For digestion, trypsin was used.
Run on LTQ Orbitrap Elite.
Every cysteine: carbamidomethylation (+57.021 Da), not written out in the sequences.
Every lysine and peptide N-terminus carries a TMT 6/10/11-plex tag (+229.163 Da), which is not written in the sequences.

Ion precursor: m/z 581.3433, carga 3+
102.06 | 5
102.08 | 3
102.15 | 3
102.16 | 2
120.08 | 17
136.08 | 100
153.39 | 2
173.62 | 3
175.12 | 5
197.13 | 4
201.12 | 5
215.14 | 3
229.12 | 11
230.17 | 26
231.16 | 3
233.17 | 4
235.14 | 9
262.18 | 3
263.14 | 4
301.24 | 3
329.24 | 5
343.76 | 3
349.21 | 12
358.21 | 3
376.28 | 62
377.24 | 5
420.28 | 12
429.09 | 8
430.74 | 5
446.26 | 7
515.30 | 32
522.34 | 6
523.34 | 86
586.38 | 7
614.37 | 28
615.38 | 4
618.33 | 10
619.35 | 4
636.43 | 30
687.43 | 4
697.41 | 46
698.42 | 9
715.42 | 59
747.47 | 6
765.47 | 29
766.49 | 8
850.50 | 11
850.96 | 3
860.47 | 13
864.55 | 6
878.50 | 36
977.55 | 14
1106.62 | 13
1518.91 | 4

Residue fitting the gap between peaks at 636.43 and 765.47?
The interval measures 129.04 and matches glutamate (E), residue mass 129.04.

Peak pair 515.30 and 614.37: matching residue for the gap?
Here the gap is 99.07, a match for valine (V) with its residue mass of 99.07.

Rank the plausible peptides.
VGEVTYVELFK (confident, 99%)

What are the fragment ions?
{"102.06": "immonium E", "120.08": "immonium F", "136.08": "immonium Y", "201.12": "internal-VT", "229.12": "internal-EV", "230.17": "whole tag", "235.14": "internal-YV-CO", "262.18": "y2 2+", "263.14": "internal-YV", "301.24": "a1", "329.24": "b1", "376.28": "y1", "515.30": "b3", "523.34": "y2", "614.37": "b4", "636.43": "y3", "697.41": "b5-H2O", "715.42": "b5", "747.47": "y4-H2O", "765.47": "y4", "860.47": "b6-H2O", "977.55": "b7"}